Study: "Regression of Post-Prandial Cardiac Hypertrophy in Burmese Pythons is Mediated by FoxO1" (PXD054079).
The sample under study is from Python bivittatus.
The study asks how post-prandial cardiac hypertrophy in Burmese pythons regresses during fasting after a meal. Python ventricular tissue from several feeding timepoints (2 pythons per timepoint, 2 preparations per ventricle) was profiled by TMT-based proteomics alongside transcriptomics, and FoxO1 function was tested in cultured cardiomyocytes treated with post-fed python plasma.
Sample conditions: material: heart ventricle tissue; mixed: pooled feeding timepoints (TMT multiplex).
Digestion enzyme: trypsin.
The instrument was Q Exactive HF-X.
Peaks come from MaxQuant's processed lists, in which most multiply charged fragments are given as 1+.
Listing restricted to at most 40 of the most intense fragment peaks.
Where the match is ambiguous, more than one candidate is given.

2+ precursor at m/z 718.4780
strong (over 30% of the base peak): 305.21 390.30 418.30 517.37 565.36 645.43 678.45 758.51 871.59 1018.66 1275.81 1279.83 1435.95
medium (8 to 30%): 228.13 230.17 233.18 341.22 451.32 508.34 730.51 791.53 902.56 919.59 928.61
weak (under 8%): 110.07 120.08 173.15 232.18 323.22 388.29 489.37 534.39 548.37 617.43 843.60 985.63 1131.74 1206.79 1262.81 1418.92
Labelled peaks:
internal-VQ 228.13
intact tag 305.21
internal-VQI 341.22
a1 390.30
b1 418.30
y1 451.32
a2 489.37
y2 508.34
b2 517.37
y3 565.36
a3 617.43
b3 645.43
y4 678.45
a4 730.51
b4 758.51
y5 791.53
a5 843.60
b5 871.59
y6-NH3 902.56
y6 919.59
b6 928.61
b7 985.63
y7 1018.66
precursor 1435.95
Sequence: [TMTpro]-IVQIIGGK[TMTpro], 99%
Elemental formula: C54[13C]14H120N12[15N]4O16
Precursor mass error: -0.3 ppm
Matched intensity: 77%
Protein: Synaptopodin-2 (SYNPO2, A0A9F2R280)
Location: 248-255
Organism: Python bivittatus
Neutral mass: 1434.941 Da